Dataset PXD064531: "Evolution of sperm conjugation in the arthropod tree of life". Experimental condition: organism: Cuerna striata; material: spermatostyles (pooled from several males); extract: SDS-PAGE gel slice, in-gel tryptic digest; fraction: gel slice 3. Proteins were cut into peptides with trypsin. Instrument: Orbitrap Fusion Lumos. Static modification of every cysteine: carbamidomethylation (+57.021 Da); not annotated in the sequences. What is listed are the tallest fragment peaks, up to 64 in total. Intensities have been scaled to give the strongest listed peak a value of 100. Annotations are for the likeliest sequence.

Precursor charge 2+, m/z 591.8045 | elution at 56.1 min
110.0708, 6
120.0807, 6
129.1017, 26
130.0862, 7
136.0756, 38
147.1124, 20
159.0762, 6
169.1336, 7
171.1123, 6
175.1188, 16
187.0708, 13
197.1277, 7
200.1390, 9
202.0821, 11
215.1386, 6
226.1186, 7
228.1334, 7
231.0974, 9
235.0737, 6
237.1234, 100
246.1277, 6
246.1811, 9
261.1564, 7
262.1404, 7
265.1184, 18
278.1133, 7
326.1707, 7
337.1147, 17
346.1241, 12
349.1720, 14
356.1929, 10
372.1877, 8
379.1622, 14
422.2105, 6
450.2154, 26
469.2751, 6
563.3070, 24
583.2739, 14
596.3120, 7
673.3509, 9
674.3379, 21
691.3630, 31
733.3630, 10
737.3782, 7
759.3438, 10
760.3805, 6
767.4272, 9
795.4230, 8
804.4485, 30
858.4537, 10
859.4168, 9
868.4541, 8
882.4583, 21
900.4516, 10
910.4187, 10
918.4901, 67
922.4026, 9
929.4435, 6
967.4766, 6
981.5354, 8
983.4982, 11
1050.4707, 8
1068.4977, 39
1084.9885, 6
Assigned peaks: 129.1017 -> y1-H2O, 130.0862 -> y1-NH3, 136.0756 -> Y immonium, 147.1124 -> y1, 197.1277 -> int. LT-H2O, 200.1390 -> int. NI-CO, 215.1386 -> int. LT, 228.1334 -> int. NI, 237.1234 -> a2, 262.1404 -> y2, 265.1184 -> b2, 278.1133 -> int. YN, 349.1720 -> y3, 356.1929 -> int. NIQ, 379.1622 -> b3, 450.2154 -> y4, 469.2751 -> int. NIQL, 563.3070 -> y5, 673.3509 -> y6-H2O, 674.3379 -> y6-NH3, 691.3630 -> y6, 804.4485 -> y7, 918.4901 -> y8
Top hit: TYNIQLTSDK - very strong
Chemical formula: C51H83N13O19
Matched intensity: 56%
Bond coverage: 8 of 9
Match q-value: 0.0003
Specificity: one end was not made by the enzyme